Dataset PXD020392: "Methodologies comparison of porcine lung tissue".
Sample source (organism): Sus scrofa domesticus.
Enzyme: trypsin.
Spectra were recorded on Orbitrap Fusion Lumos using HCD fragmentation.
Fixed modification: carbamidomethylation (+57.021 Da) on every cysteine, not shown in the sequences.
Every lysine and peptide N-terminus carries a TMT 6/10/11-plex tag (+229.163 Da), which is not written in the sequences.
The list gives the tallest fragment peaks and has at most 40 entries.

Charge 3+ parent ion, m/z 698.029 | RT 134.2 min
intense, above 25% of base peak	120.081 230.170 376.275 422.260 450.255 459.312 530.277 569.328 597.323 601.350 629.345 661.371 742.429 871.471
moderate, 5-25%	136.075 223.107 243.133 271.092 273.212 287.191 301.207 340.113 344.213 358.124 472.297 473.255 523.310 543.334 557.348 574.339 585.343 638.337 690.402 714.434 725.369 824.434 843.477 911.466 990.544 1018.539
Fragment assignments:
y1 +K: 376.275
y2 +M(+15.99): 523.310
y3 +D: 638.337
y4 +S: 725.369
b1 +N: 344.213
b2 +E: 473.255
b3 +G: 530.277
b4 +V: 629.345
b5 +I: 742.429
b6 +E: 871.471
b7 +F: 1018.539
y2-CH4SO: 459.312
y3-CH4SO: 574.339
y4-CH4SO: 661.371
y5-CH4SO: 824.434
y6-CH4SO: 911.466
a4: 601.350
a5: 714.434
a6: 843.477
a7: 990.544
int(IE): 243.133
imm. F: 120.081
imm. Y: 136.075
whole tag: 230.170
Candidate: NEGVIEFVSYSDM(+15.99)K
Est. probability: 99%
Could also be: none in contention
Modified residues: oxidation on M13
Formula: C87[13C]8H148N18[15N]2O30S
Monoisotopic mass: 2091.0600 Da
Explained intensity: 71%
Bonds covered: 11 of 13
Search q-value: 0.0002
Neutral mass: 2091.065 Da